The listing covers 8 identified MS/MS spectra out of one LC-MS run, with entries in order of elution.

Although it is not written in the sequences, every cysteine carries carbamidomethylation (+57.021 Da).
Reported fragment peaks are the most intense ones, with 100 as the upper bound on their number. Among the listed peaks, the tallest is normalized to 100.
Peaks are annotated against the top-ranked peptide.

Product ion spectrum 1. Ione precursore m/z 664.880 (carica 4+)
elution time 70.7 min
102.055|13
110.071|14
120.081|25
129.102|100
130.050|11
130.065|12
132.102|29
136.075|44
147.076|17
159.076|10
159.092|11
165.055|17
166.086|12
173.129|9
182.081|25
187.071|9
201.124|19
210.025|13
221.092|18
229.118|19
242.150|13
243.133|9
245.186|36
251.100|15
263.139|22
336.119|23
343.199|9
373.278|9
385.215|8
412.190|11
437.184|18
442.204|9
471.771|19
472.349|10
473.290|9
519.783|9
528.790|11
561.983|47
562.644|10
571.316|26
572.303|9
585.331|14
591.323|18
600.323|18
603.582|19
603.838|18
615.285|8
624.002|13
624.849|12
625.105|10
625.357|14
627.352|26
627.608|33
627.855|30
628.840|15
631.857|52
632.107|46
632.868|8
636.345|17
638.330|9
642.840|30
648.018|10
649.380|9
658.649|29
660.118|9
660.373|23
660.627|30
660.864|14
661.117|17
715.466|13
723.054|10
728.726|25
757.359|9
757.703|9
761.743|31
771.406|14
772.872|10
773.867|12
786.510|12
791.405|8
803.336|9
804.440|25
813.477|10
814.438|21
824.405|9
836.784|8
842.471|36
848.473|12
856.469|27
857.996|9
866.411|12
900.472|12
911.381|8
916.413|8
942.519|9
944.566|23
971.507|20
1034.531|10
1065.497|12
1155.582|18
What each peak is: y1 +L 132.102, y2 +L 245.186, y3 +K 373.278, y4 +V 472.349, y6 +KD 715.466, y7 +A 786.510, y9 +SA 944.566, b5 572.303, b6²⁺ +I 343.199, b7 +E 814.438, b8 +K 942.519, b8²⁺ 471.771, b9²⁺ +N 528.790, b10²⁺ +L 585.331, b11²⁺ +K 649.380, b13²⁺ +ED 771.406, b15²⁺ +GI 856.469, b15³⁺ 571.316, b16³⁺ +S 600.323, b17³⁺ +A 624.002, b20³⁺ +AKD 728.726, b21³⁺ +V 761.743, b22³⁺ +K 804.440, y16-H2O²⁺ 848.473, b9-H2O²⁺ 519.783, b14-NH3²⁺ 791.405, a1 102.055, precursor-H2O⁴⁺ 660.118, precursor-NH3⁴⁺ 660.373, precursor-NH3⁴⁺+i 660.627
Hits: {"ERSKAIEKNLKEDGISAAKDVKLL at M+1": "99%"}
Formula: C115H203N33O38 | Protein match: Guanine nucleotide-binding protein G(o) subunit alpha (GNAO1, P09471) | Organism: Homo sapiens

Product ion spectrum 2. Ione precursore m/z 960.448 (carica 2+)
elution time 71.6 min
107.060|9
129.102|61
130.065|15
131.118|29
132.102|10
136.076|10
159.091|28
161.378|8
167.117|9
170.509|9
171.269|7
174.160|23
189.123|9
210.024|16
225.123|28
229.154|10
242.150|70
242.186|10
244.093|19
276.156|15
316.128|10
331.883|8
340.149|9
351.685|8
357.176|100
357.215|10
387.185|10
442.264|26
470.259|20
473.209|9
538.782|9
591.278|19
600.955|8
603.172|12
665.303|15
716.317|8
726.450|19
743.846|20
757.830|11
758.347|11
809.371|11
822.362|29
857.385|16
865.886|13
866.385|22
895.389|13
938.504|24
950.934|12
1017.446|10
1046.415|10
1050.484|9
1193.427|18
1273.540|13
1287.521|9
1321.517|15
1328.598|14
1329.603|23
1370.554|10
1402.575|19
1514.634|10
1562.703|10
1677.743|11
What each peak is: y1 +L 132.102, y2 +G 189.123, y3 +S 276.156, y5 +WE 591.278, y10 1193.427, y11 +K 1321.517, y13 +IK 1562.703, y14 +D 1677.743, b2 +LQ 242.150, b3 +D 357.176, b4 +I 470.259, b6 +KK 726.450, b11 1328.598, b13²⁺ +WE 822.362, b14²⁺ +S 865.886, y4-H2O 387.185, y12-H2O²⁺ 716.317, b2-NH3 225.123, b3-NH3 340.149, b14-NH3²⁺ 857.385, a4 442.264, precursor-H2O²⁺ 950.934, int. IK 242.186, int. QD 244.093, int. WE 316.128, int. DIK 357.215, int. PDCDD 603.172, imm. W 159.091, b14²⁺+i 866.385, b11+i 1329.603
Hits: {"LQDIKKPDCDDWESGL at M+1": "99%"}
Formula: C82H127N21O30S | Protein match: Ferritin heavy chain (FTH1, P02794) | Organism: Homo sapiens

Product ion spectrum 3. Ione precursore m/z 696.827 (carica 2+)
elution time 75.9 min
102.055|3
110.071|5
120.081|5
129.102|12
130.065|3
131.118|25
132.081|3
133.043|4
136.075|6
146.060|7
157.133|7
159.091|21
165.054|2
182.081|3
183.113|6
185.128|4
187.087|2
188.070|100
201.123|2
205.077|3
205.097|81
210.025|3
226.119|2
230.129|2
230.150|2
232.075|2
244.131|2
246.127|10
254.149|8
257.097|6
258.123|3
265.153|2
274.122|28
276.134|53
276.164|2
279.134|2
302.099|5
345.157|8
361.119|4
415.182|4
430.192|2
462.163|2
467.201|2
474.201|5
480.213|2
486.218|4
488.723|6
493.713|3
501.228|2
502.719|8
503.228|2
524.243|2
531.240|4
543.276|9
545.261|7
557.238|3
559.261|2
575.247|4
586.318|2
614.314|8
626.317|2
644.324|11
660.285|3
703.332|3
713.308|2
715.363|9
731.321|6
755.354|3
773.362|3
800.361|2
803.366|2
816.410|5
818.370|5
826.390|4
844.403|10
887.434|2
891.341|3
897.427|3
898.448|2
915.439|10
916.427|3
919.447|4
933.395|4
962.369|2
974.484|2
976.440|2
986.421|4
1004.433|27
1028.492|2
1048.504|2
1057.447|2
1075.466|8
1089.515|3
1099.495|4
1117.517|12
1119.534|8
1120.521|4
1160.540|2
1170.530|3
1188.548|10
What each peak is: y1 +W 205.097, y2 +A 276.134, y8 919.447, y10 +AE 1119.534, b2 +LC 274.122, b3 +A 345.157, b4 +E 474.201, b5 +T 575.247, b7 +KD 818.370, b8 +D 933.395, b8²⁺ 467.201, b9 +A 1004.433, b9²⁺ 502.719, b10 +L 1117.517, b10²⁺ 559.261, b11 +A 1188.548, y1-H2O 187.087, y2-H2O 258.123, b5-H2O 557.238, b7-H2O 800.361, b9-H2O 986.421, b9-H2O²⁺ 493.713, b10-H2O 1099.495, a2 246.127, a9 976.440, a10 1089.515, int. AL-CO 157.133, int. AL 185.128, int. TK 230.150, int. CA 232.075, int. KD 244.131, int. DDA 302.099, int. CAE 361.119, int. DDAL 415.182, int. KDDA 430.192, int. CAET 462.163, imm. E 102.055, imm. C(cam) 133.043, imm. W 159.091
Hits: {"LCAETKDDALAW": "99%"}
Formula: C60H93N15O21S | Protein match: Pleckstrin homology domain-containing family B member 1 (PLEKHB1, Q9UF11) | Organism: Homo sapiens

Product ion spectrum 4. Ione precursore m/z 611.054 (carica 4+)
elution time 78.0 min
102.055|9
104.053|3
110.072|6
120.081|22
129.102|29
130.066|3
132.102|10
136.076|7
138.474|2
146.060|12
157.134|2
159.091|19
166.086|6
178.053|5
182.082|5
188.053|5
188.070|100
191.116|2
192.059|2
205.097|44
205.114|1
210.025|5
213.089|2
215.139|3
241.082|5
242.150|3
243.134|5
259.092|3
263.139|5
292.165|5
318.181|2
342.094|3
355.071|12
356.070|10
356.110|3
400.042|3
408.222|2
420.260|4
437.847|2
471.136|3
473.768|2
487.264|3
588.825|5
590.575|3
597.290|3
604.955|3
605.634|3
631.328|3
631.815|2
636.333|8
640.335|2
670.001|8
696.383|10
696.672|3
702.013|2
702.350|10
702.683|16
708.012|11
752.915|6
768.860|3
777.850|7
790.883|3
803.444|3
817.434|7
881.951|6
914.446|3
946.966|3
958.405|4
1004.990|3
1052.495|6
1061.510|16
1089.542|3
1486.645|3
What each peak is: y1 +W 205.097, y2 +L 318.181, b2 +KY 292.165, b3 +K 420.260, b5 +TD 636.333, b12²⁺ 696.383, b13²⁺ +L 752.915, b14²⁺ +E 817.434, b16³⁺ +EE 631.328, b18²⁺ +DD 1061.510, b18³⁺ 708.012, b7-H2O 803.444, b18-H2O²⁺ 1052.495, imm. E 102.055, imm. Y 136.076, imm. W 159.091
Hits: {"KYKTDGKEKEAILEEEDDLW at M+2": "99%"}
Formula: C108H167N25O39 | Protein match: Syntaxin-binding protein 3 (STXBP3, O00186) | Organism: Homo sapiens

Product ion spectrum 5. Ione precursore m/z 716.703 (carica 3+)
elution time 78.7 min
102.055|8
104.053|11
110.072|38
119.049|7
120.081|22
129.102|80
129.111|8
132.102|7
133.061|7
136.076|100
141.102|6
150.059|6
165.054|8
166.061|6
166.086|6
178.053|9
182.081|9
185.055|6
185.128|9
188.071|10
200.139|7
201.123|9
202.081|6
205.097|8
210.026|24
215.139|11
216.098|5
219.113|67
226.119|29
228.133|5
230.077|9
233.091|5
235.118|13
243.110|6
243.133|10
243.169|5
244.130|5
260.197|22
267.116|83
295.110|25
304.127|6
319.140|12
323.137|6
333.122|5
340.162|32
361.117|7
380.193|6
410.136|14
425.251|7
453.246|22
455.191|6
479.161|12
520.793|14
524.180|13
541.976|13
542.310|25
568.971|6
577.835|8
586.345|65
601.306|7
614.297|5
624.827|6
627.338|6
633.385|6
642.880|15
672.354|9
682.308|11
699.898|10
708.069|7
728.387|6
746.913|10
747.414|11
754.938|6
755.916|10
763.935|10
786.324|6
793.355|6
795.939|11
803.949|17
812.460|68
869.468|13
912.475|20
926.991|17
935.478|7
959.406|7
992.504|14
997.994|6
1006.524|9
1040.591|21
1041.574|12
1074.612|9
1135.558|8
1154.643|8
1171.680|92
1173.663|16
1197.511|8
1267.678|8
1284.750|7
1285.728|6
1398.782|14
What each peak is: y1 +L 132.102, y2 +K 260.197, y11 1074.612, y12 +P 1171.680, y12²⁺ 586.345, y13 +L 1284.750, y13²⁺ 642.880, y14 +N 1398.782, y14²⁺ 699.898, y15²⁺ +Q 763.935, y16²⁺ +P 812.460, y17²⁺ +N 869.468, y18²⁺ +D 926.991, y19²⁺ +M 992.504, b2 +YM 295.110, b3 +D 410.136, b4 +N 524.180, y2-NH3 243.169, y12-NH3 1154.643, y12-NH3²⁺ 577.835, y15-H2O²⁺ 754.938, y16-NH3²⁺ 803.949, b8-NH3 959.406, a2 267.116, int. AI 185.128, int. NL-CO 200.139, int. DN-CO 202.081, int. PQ 226.119, int. NL 228.133, int. DN 230.077, int. NPQ 340.162, int. MDN 361.117, int. PQNL 453.246, imm. M 104.053, imm. R 129.111, imm. Y 136.076
Hits: {"YMDNPQNLPSGSSRVGAIKL at M+1": "99%"}
Formula: C92H151N27O30S | Protein match: Pleckstrin homology domain-containing family A member 1 (PLEKHA1, Q9HB21) | Organism: Homo sapiens

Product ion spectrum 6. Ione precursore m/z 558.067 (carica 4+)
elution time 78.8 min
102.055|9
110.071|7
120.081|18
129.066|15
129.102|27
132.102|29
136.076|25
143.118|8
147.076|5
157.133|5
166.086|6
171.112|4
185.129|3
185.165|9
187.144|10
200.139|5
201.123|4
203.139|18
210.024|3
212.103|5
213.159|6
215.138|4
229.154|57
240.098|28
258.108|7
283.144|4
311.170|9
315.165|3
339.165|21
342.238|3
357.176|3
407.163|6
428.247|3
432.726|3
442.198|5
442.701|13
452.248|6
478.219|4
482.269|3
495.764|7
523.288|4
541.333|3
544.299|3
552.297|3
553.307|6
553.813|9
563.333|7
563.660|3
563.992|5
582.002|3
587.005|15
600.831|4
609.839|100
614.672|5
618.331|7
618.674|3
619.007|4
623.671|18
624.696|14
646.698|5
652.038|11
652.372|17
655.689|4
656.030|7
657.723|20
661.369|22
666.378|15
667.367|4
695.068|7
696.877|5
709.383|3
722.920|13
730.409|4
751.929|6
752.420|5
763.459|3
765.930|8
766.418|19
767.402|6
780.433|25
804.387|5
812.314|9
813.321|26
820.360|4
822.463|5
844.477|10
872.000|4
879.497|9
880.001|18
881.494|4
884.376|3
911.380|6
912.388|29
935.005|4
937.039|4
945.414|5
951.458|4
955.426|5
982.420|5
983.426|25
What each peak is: y1 +L 132.102, y2 +P 229.154, y3 +L 342.238, y6 +RQH 763.459, y10²⁺ 609.839, y11²⁺ +L 666.378, y12²⁺ +L 722.920, y13²⁺ +D 780.433, y14²⁺ +K 844.477, y14³⁺ 563.333, y15²⁺ +A 880.001, y15³⁺ 587.005, y16³⁺ +I 624.696, y17³⁺ +V 657.723, b2 +EQ 258.108, b3 +V 357.176, b17³⁺ 667.367, y10-H2O²⁺ 600.831, b2-H2O 240.098, b3-H2O 339.165, b4-H2O 452.248, b5-H2O 523.288, b6-NH3 652.372, b7-H2O 766.418, b7-NH3 767.402, b8-H2O 879.497, b16-H2O²⁺ 935.005, a1 102.055, precursor-H2O⁴⁺ 553.307, int. IA-CO 157.133, int. IA 185.129, int. VI-CO 185.165, int. AK 200.139, int. VI 213.159, int. AKD 315.165, int. IAKD 428.247, imm. H 110.071
Hits: {"EQVIAKDLLPSRDRQHLPL at M+1": "99%"}
Formula: C98H166N30O29 | Protein match: Fibrinogen alpha chain (FGA, P02671) | Organism: Homo sapiens

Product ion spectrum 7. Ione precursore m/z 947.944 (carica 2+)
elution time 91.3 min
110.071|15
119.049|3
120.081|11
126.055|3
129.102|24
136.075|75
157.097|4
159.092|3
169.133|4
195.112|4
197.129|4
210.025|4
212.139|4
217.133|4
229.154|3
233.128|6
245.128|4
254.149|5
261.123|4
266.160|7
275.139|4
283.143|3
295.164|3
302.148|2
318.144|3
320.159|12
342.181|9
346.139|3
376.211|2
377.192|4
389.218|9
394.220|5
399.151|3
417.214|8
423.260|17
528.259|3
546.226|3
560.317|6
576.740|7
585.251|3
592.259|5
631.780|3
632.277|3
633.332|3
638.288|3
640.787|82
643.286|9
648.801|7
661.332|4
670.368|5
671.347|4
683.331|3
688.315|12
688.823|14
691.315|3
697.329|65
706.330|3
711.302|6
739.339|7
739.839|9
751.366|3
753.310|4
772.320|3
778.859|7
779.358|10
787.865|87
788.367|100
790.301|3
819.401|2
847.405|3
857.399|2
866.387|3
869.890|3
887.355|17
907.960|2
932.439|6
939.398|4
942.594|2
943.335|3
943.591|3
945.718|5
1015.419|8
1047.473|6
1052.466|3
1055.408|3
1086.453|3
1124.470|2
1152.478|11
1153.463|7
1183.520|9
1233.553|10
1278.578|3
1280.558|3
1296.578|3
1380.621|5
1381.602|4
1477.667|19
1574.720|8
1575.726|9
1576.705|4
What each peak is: y2 +LY 295.164, y3 +K 423.260, y4 +H 560.317, y7 +EDQ 932.439, y8 +D 1047.473, y9 +W 1233.553, y10 +F 1380.621, y11 +P 1477.667, y11²⁺ 739.339, y12 +P 1574.720, y12²⁺ 787.865, b2 +VG 157.097, b3 +Y 320.159, b4 +P 417.214, b6 +PF 661.332, b7 +W 847.405, y5-NH3 671.347, y12-H2O²⁺ 778.859, y12-NH3²⁺ 779.358, b3-H2O 302.148, a2 129.102, a4 389.218, int. GYP 318.144, int. PPF 342.181, int. QHK 394.220, int. PPFW 528.259, int. PPFWD 643.286, int. PFWDED 790.301, imm. H 110.071, imm. F 120.081, imm. Y 136.075, imm. W 159.092, y11²⁺+i 739.839, y12²⁺+i 788.367, y12+i 1575.726
Hits: {"VGYPPFWDEDQHKLY at M+1": "99%"}
Formula: C91H120N20O25

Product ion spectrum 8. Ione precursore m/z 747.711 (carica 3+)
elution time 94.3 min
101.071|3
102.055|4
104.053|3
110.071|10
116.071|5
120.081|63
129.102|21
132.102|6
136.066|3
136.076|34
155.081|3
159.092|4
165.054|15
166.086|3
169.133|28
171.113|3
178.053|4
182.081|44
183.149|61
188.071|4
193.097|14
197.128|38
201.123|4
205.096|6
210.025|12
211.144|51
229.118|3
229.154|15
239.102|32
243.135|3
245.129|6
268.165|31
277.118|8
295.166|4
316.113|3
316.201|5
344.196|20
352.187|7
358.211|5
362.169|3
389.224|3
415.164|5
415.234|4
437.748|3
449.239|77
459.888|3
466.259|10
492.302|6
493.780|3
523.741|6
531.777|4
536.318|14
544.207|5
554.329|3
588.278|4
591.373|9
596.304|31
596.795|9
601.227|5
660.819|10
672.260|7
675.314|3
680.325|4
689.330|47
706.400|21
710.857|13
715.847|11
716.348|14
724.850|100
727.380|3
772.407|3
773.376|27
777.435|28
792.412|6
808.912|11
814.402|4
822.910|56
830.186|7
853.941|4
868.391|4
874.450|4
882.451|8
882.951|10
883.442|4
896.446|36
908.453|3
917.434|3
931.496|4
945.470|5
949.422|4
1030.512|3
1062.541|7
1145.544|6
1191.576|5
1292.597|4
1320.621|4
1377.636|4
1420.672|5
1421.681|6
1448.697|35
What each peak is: y1 +Y 182.081, y2 +G 239.102, y3 +L 352.187, y4 +P 449.239, y5 +F 596.304, b4 492.302, b5 +V 591.373, b6 +D 706.400, b7 +A 777.435, b7²⁺ 389.224, b8²⁺ +P 437.748, b9²⁺ +G 466.259, b10 +M 1062.541, b10²⁺ 531.777, b11 +E 1191.576, b12 +E 1320.621, b12²⁺ 660.819, b13²⁺ +G 689.330, b14 +A 1448.697, b14²⁺ 724.850, b15²⁺ +P 773.376, b16²⁺ +V 822.910, b17²⁺ +F 896.446, b2-NH3²⁺ 120.081, b13-H2O²⁺ 680.325, b14-H2O²⁺ 715.847, b16-NH3²⁺ 814.402, int. PG 155.081, int. PV-CO 169.133, int. LG 171.113, int. PL-CO 183.149, int. PV 197.128, int. PL 211.144, int. FP 245.129, int. APV 268.165, int. EEG 316.113, int. PVF 344.196, int. FPL 358.211, int. PGME 415.164, int. APVF 415.234, int. PGMEE 544.207, int. PVFPL 554.329, int. PGMEEG 601.227, imm. E 102.055, imm. M 104.053, imm. H 110.071, imm. Y 136.076, b14-H2O²⁺+i 716.348
Hits: {"VRVHVDAPGMEEGAPVFPLGY at M+1": "99%"}
Formula: C102H154N26O29S | Protein match: Protein NDRG2 (NDRG2, Q9UN36) | Organism: Homo sapiens

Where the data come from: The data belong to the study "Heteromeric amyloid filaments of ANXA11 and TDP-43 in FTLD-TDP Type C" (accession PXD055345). This sample is of Homo sapiens origin. Conditions of this sample: material: prefrontal cortex, sarkosyl-insoluble filament extract; clinical group: FTLD-TDP type C; extract: sarkosyl-insoluble, chymotrypsin digest; fraction: 1. Enzymatic digestion was performed using chymotrypsin. The spectra come from Q Exactive Plus, and fragmentation was by HCD.